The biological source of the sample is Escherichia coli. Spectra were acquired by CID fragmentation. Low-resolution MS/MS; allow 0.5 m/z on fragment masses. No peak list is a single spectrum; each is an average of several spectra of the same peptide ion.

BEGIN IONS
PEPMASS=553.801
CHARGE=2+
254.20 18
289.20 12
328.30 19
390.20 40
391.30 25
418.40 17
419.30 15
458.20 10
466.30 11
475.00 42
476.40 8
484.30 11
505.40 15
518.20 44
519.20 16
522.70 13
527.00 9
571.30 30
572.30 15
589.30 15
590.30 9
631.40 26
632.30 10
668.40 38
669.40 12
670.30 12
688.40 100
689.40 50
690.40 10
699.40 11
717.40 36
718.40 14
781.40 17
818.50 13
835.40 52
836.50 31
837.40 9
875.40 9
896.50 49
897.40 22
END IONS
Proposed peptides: {"GTLFGLQTGGR": "confident, 99%"}
Modifications: none; Elemental formula: C48H79N15O15; Theoretical neutral mass: 1105.5880 Da; Protein match: Oxygen-dependent coproporphyrinogen-III oxidase (hemF, P36553); Location: 250-260; Stretches of unproven order: G1-T2, G10-R11
Peak labels: 254.20 = b3-H2O, 289.20 = y3, 390.20 = y4, 418.40 = y8++, 458.20 = b5-H2O, 475.00 = y9++, 476.40 = b5, 518.20 = y5, 519.20 = y5 isotope, 571.30 = b6-H2O, 589.30 = b6, 631.40 = y6, 632.30 = y6 isotope, 688.40 = y7, 689.40 = y7 isotope, 699.40 = b7-H2O, 717.40 = b7, 718.40 = b7 isotope, 818.50 = b8, 835.40 = y8, 836.50 = y8 isotope, 875.40 = b9